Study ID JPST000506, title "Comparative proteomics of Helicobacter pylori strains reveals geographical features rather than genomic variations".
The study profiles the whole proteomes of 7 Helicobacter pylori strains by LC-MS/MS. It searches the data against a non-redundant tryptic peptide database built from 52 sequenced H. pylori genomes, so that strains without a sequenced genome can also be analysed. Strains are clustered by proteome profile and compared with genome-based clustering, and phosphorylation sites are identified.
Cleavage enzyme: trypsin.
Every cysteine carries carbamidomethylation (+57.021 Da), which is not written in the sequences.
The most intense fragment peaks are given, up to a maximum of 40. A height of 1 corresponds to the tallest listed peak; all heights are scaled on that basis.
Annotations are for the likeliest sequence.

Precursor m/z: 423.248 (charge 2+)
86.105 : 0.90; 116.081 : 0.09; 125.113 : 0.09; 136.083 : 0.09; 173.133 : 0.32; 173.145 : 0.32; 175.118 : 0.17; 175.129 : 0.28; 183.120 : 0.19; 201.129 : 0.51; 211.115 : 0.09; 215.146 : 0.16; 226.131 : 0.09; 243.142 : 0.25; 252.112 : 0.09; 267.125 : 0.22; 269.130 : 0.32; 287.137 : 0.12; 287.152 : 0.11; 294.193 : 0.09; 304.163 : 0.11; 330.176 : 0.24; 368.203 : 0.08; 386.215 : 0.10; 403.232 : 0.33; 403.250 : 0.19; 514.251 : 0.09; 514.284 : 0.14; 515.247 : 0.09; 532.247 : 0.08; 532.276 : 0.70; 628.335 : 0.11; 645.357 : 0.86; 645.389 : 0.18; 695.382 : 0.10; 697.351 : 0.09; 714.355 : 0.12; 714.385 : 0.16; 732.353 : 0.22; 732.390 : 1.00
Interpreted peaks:
- y1 +R, 175.118
- y2 +E, 304.163
- y3 +V, 403.232
- y4 +E, 532.276
- y5 +L, 645.357
- y6 +S, 732.390
- y2-NH3, 287.137
- y4-NH3, 515.247
- y5-NH3, 628.335
- y6-H2O, 714.385
Leading candidate: LSLEVER
P(correct): 98%
Elemental formula: C36H64N10O13 | Matched intensity: 38% | Neutral mass: 844.481 Da | Residues whose order the peaks leave open: none